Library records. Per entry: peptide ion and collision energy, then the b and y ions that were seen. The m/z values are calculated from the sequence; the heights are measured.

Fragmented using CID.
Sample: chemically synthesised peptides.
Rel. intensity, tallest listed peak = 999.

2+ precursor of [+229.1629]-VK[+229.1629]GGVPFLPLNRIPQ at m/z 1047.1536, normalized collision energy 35
  329.239	20 <b(1)>
  513.314	20 <y(4)>
  549.327	20 <y(9) 2+>
  572.368	60 <b(7) 2+>
  627.357	30 <y(5)>
  628.910	100 <b(8) 2+>
  677.437	10 <b(9) 2+>
  686.497	130 <b(2)>
  733.979	30 <b(10) 2+>
  740.441	20 <y(6)>
  743.518	60 <b(3)>
  791.000	50 <b(11) 2+>
  800.539	200 <b(4)>
  837.494	360 <y(7)>
  869.051	999 <b(12) 2+>
  883.038	230 <y(14) 2+>
  899.608	559 <b(5)>
  925.593	569 <b(13) 2+>
  950.578	70 <y(8)>
  974.119	160 <b(14) 2+>
  996.661	10 <b(6)>
  1097.647	20 <y(9)>
  1143.729	170 <b(7)>
  1194.699	619 <y(10)>
  1256.813	420 <b(8)>
  1293.768	30 <y(11)>
  1350.789	50 <y(12)>
  1407.811	200 <y(13)>
  1466.950	40 <b(10)>
  1580.993	30 <b(11)>
  1765.069	80 <y(14)>
  1850.178	20 <b(13)>

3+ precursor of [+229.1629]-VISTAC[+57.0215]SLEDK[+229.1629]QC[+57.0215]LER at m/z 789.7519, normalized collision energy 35
  304.162	10 <y(2)>
  329.239	110 <b(1)>
  417.246	20 <y(3)>
  442.323	110 <b(2)>
  529.355	90 <b(3)>
  531.800	999 <y(6) 2+>
  577.276	60 <y(4)>
  589.313	180 <y(7) 2+>
  630.402	80 <b(4)>
  653.835	50 <y(8) 2+>
  701.440	110 <b(5)>
  705.335	60 <y(5)>
  710.377	50 <y(9) 2+>
  753.893	839 <y(10) 2+>
  831.960	120 <b(11) 2+>
  833.908	80 <y(11) 2+>
  861.470	80 <b(6)>
  869.427	70 <y(12) 2+>
  895.990	80 <b(12) 2+>
  919.951	70 <y(13) 2+>
  948.502	60 <b(7)>
  963.467	280 <y(14) 2+>
  976.005	100 <b(13) 2+>
  1020.009	609 <y(15) 2+>
  1032.547	140 <b(14) 2+>
  1061.586	60 <b(8)>
  1062.593	120 <y(6)>
  1097.068	460 <b(15) 2+>
  1177.620	40 <y(7)>
  1190.629	70 <b(9)>
  1305.656	390 <b(10)>
  1306.662	130 <y(8)>
  1419.746	40 <y(9)>
  1506.778	10 <y(10)>

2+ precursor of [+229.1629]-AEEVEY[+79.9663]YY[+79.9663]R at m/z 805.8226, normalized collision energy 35
  301.207	200 <b(1)>
  418.149	70 <y(2)>
  430.250	440 <b(2)>
  559.292	659 <b(3)>
  581.212	180 <y(3)>
  591.201	30 <y(7) 2+>
  658.361	430 <b(4)>
  787.404	999 <b(5)>
  824.242	500 <y(4)>
  953.284	90 <y(5)>
  1030.433	320 <b(6)>
  1052.353	509 <y(6)>
  1181.395	30 <y(7)>
  1193.496	210 <b(7)>
  1310.438	60 <y(8)>
  1436.526	200 <b(8)>

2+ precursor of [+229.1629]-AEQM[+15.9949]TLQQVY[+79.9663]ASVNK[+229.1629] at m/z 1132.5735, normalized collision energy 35
  376.276	579 <y(1)>
  430.250	390 <b(2)>
  490.319	689 <y(2)>
  545.281	60 <y(7) 2+>
  558.308	420 <b(3)>
  589.387	250 <y(3)>
  609.310	10 <y(8) 2+>
  673.339	70 <y(9) 2+>
  676.419	609 <y(4)>
  705.344	320 <b(4)>
  729.881	100 <y(10) 2+>
  747.456	639 <y(5)>
  780.405	20 <y(11) 2+>
  806.392	320 <b(5)>
  917.952	40 <y(13) 2+>
  919.476	679 <b(6)>
  982.474	100 <y(14) 2+>
  990.486	969 <y(6)>
  1047.534	999 <b(7)>
  1089.554	919 <y(7)>
  1175.593	430 <b(8)>
  1217.613	60 <y(8)>
  1274.661	490 <b(9)>
  1345.672	90 <y(9)>
  1458.755	310 <y(10)>
  1517.691	170 <b(10)>
  1559.803	350 <y(11)>
  1588.728	160 <b(11)>
  1675.760	30 <b(12)>
  1706.839	70 <y(12)>
  1774.828	90 <b(13)>
  1834.897	10 <y(13)>
  1888.871	130 <b(14)>
  1963.940	50 <y(14)>

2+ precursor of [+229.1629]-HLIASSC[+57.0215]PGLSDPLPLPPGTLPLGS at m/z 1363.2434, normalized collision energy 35
  480.313	10 <b(2)>
  486.292	10 <y(5)>
  593.397	40 <b(3)>
  664.434	30 <b(4)>
  734.377	30 <b(12) 2+>
  741.414	40 <y(8)>
  751.466	20 <b(5)>
  838.467	999 <y(9)>
  839.445	290 <b(14) 2+>
  887.972	10 <b(15) 2+>
  998.529	90 <b(7)>
  1048.604	120 <y(11)>
  1120.601	30 <b(20) 2+>
  1161.688	10 <y(12)>
  1177.143	90 <b(21) 2+>
  1258.741	210 <y(13)>
  1265.687	110 <b(10)>
  1282.211	30 <b(23) 2+>
  1310.722	40 <b(24) 2+>
  1460.800	30 <y(15)>
  1467.746	490 <b(12)>
  1677.883	310 <b(14)>
  1727.958	50 <y(18)>
  1887.988	809 <y(19)>
  1985.073	20 <b(17)>

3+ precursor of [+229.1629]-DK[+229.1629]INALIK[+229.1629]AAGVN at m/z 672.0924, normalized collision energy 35
  345.197	200 <b(1)>
  351.731	150 <b(2) 2+>
  394.745	150 <y(6) 2+>
  408.273	200 <b(3) 2+>
  451.287	100 <y(7) 2+>
  465.295	350 <b(4) 2+>
  500.813	600 <b(5) 2+>
  543.348	450 <y(9) 2+>
  557.355	900 <b(6) 2+>
  613.897	999 <b(7) 2+>
  656.911	150 <y(11) 2+>
  788.483	300 <y(6)>
  792.526	800 <b(8) 2+>
  815.539	50 <b(3)>
  828.045	400 <b(9) 2+>
  835.540	250 <y(12) 2+>
  863.563	450 <b(10) 2+>
  892.074	500 <b(11) 2+>
  901.567	250 <y(7)>
  929.582	550 <b(4)>
  941.608	300 <b(12) 2+>
  1000.619	50 <b(5)>
  1014.651	100 <y(8)>
  1085.688	100 <y(9)>
  1113.703	100 <b(6)>
  1199.731	50 <y(10)>
  1226.787	50 <b(7)>

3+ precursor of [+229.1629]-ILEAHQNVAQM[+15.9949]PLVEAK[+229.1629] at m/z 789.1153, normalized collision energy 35
  343.254	10 <b(1)>
  376.276	70 <y(1)>
  397.242	20 <b(5) 2+>
  443.284	60 <y(6) 2+>
  447.313	140 <y(2)>
  456.338	10 <b(2)>
  461.271	90 <b(6) 2+>
  516.802	30 <y(7) 2+>
  518.293	190 <b(7) 2+>
  567.827	270 <b(8) 2+>
  576.355	270 <y(3)>
  580.831	30 <y(8) 2+>
  585.381	100 <b(3)>
  603.346	210 <b(9) 2+>
  616.350	10 <y(9) 2+>
  656.418	70 <b(4)>
  667.375	529 <b(10) 2+>
  675.424	170 <y(4)>
  722.905	20 <y(11) 2+>
  740.893	999 <b(11) 2+>
  793.477	50 <b(5)>
  845.961	100 <b(13) 2+>
  855.464	10 <y(13) 2+>
  885.561	759 <y(6)>
  890.982	60 <y(14) 2+>
  895.495	190 <b(14) 2+>
  921.536	30 <b(6)>
  960.017	130 <b(15) 2+>
  995.535	30 <b(16) 2+>
  1012.046	10 <y(16) 2+>
  1032.596	120 <y(7)>
  1035.578	20 <b(7)>
  1134.647	60 <b(8)>
  1160.655	60 <y(8)>
  1205.684	60 <b(9)>
  1231.692	90 <y(9)>
  1330.760	10 <y(10)>
  1333.743	40 <b(10)>
  1444.803	10 <y(11)>
  1480.778	30 <b(11)>

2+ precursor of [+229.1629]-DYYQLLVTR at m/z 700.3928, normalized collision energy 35
  276.167	73 <y(2)>
  301.205	73 <y(5) 2+>
  345.197	618 <b(1)>
  365.235	36 <y(6) 2+>
  375.235	91 <y(3)>
  488.319	145 <y(4)>
  508.260	327 <b(2)>
  528.298	18 <y(8) 2+>
  601.403	218 <y(5)>
  671.324	527 <b(3)>
  729.462	218 <y(6)>
  799.382	981 <b(4)>
  892.525	490 <y(7)>
  912.466	999 <b(5)>
  1025.551	781 <b(6)>
  1055.588	763 <y(8)>
  1124.619	436 <b(7)>
  1225.667	200 <b(8)>

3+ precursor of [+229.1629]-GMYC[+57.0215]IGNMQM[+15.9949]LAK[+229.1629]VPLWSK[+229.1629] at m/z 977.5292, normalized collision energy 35
  376.276	214 <y(1)>
  463.308	71 <y(2)>
  649.387	71 <y(3)>
  741.326	143 <b(4)>
  854.410	71 <b(5)>
  859.524	999 <y(5)>
  888.036	71 <y(11) 2+>
  911.432	143 <b(6)>
  953.557	71 <y(12) 2+>
  958.592	285 <y(6)>
  986.998	357 <b(13) 2+>
  1025.475	71 <b(7)>
  1036.532	642 <b(14) 2+>
  1141.600	71 <b(16) 2+>
  1156.515	71 <b(8)>
  1175.646	71 <y(16) 2+>
  1234.640	71 <b(17) 2+>
  1386.887	214 <y(8)>

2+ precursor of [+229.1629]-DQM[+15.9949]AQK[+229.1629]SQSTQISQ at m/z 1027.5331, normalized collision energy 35
  345.197	93 <b(1)>
  473.256	51 <b(2)>
  620.291	10 <b(3)>
  632.342	21 <b(7) 2+>
  663.331	21 <y(6)>
  682.373	10 <y(10) 2+>
  691.328	21 <b(4)>
  696.371	93 <b(8) 2+>
  739.887	41 <b(9) 2+>
  790.411	62 <b(10) 2+>
  791.389	41 <y(7)>
  819.387	51 <b(5)>
  854.440	824 <b(11) 2+>
  855.438	185 <y(13) 2+>
  910.982	999 <b(12) 2+>
  954.498	669 <b(13) 2+>
  1176.645	62 <b(6)>
  1235.679	82 <y(9)>
  1263.677	41 <b(7)>
  1363.738	31 <y(10)>
  1391.735	41 <b(8)>
  1434.775	31 <y(11)>
  1478.767	21 <b(9)>
  1579.815	21 <b(10)>
  1709.869	41 <y(13)>

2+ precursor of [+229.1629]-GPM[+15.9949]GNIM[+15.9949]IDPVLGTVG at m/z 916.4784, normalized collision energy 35
  642.382	10 <y(7)>
  757.409	20 <y(8)>
  815.428	30 <b(6)>
  870.493	999 <y(9)>
  1017.529	10 <y(10)>
  1075.548	60 <b(8)>
  1190.575	60 <b(9)>
  1386.696	40 <b(11)>
  1499.780	20 <b(12)>

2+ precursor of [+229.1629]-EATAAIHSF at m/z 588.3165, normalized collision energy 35
  253.118	30 <y(2)>
  359.213	10 <b(1)>
  373.695	40 <y(7) 2+>
  390.177	220 <y(3)>
  430.250	10 <b(2)>
  462.261	999 <b(7) 2+>
  503.261	30 <y(4)>
  505.777	599 <b(8) 2+>
  531.298	20 <b(3)>
  574.298	20 <y(5)>
  602.335	40 <b(4)>
  645.336	10 <y(6)>
  673.372	320 <b(5)>
  786.456	949 <b(6)>
  923.515	30 <b(7)>

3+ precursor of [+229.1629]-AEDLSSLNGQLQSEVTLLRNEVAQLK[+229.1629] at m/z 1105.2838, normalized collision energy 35
  376.276	140 <y(1)>
  430.250	90 <b(2)>
  458.787	40 <y(6) 2+>
  489.360	80 <y(2)>
  515.808	10 <y(7) 2+>
  545.277	360 <b(3)>
  593.859	70 <y(8) 2+>
  617.418	60 <y(3)>
  650.401	40 <y(9) 2+>
  658.361	110 <b(4)>
  688.456	100 <y(4)>
  706.943	40 <y(10) 2+>
  745.393	120 <b(5)>
  757.467	80 <y(11) 2+>
  787.524	150 <y(5)>
  807.001	170 <y(12) 2+>
  832.425	110 <b(6)>
  871.522	60 <y(13) 2+>
  915.038	120 <y(14) 2+>
  916.567	90 <y(6)>
  945.509	130 <b(7)>
  979.068	70 <y(15) 2+>
  1030.609	140 <y(7)>
  1035.610	140 <y(16) 2+>
  1059.552	210 <b(8)>
  1116.573	50 <b(9)>
  1128.150	150 <y(18) 2+>
  1142.621	90 <b(19) 2+>
  1185.171	250 <y(19) 2+>
  1186.711	70 <y(8)>
  1199.642	40 <b(20) 2+>
  1241.713	80 <y(20) 2+>
  1244.632	140 <b(10)>
  1264.164	130 <b(21) 2+>
  1285.229	190 <y(21) 2+>
  1299.795	70 <y(9)>
  1313.698	110 <b(22) 2+>
  1328.745	290 <y(22) 2+>
  1349.216	90 <b(23) 2+>
  1357.716	110 <b(11)>
  1385.287	999 <y(23) 2+>
  1412.879	130 <y(10)>
  1413.246	100 <b(24) 2+>
  1442.801	90 <y(24) 2+>
  1469.788	210 <b(25) 2+>
  1485.775	80 <b(12)>
  1507.322	110 <y(25) 2+>
  1513.926	70 <y(11)>
  1572.807	60 <b(13)>
  1612.995	40 <y(12)>
  1701.849	50 <b(14)>
  1800.918	40 <b(15)>
  1829.069	40 <y(14)>
  1957.128	20 <y(15)>

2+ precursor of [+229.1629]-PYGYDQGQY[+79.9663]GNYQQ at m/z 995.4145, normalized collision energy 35
  438.198	50 <y(3)>
  490.286	283 <b(2)>
  547.308	50 <b(3)>
  552.241	117 <y(4)>
  609.263	416 <y(5)>
  710.371	350 <b(4)>
  825.398	350 <b(5)>
  852.292	766 <y(6)>
  953.457	632 <b(6)>
  980.351	150 <y(7)>
  1010.478	83 <b(7)>
  1037.372	416 <y(8)>
  1138.537	999 <b(8)>
  1165.431	83 <y(9)>
  1280.458	266 <y(10)>
  1381.566	732 <b(9)>
  1438.588	150 <b(10)>
  1443.521	17 <y(11)>
  1500.543	117 <y(12)>
  1552.631	166 <b(11)>
  1715.694	366 <b(12)>
  1843.753	67 <b(13)>